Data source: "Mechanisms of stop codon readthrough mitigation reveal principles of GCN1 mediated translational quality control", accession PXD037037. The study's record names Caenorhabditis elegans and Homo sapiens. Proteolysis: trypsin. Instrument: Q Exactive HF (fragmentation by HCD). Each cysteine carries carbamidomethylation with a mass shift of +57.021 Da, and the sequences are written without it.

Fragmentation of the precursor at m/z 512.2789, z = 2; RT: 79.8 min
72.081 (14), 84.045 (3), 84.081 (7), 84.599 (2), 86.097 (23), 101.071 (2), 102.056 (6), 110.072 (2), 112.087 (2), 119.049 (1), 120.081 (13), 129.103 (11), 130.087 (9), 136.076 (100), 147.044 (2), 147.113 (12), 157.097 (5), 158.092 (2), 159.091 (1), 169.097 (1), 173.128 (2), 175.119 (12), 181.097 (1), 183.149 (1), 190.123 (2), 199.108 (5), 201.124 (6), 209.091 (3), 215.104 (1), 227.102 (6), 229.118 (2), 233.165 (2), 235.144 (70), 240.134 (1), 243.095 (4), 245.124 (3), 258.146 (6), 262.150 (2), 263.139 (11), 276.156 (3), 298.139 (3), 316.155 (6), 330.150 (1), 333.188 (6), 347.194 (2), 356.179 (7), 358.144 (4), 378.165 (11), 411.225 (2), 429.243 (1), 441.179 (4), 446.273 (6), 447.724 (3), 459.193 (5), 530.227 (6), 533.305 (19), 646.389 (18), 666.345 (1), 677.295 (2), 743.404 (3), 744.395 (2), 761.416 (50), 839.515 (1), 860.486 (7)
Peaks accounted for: 175.12 [y1] | 262.15 [y2] | 333.19 [y3] | 446.27 [y4] | 533.31 [y5] | 646.39 [y6] | 761.42 [y7] | 860.49 [y8] | 263.14 [b2] | 378.17 [b3] | 158.09 [y1-NH3] | 429.24 [y4-NH3] | 743.40 [y7-H2O] | 744.40 [b7-H2O] | 235.14 [a2] | 173.13 [int LS-CO] | 201.12 [int LS] | 215.10 [int VD] | 229.12 [int DL] | 72.08 [immonium V] | 86.10 [immonium L/I] | 112.09 [immonium R-NH3] | 136.08 [immonium Y]
Interpretation: YVDLSIASR, probability 99%
Elemental formula: C45H74N12O15 | Calculated monoisotopic mass: 1022.5397 Da | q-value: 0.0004 | Protein: Oligomycin sensitivity conferral protein (atp-3, Q7JNG1) | Observed mass: 1022.543 Da | Order not shown by the fragments: none